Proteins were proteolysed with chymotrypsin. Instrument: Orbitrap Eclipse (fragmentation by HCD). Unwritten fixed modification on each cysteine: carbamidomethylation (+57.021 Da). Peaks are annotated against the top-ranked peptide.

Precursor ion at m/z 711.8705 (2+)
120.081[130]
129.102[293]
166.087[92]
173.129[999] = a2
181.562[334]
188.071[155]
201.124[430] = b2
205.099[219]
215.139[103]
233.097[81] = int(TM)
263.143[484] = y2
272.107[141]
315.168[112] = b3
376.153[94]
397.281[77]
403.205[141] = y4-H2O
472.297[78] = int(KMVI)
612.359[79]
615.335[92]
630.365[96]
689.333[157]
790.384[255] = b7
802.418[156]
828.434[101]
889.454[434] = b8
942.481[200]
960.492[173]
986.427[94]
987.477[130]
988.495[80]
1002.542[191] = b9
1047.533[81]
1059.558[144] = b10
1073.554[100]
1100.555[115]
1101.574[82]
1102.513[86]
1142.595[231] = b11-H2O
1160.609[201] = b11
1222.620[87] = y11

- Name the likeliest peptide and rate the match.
  TVNSEKMVIGTML
Est. probability: 99%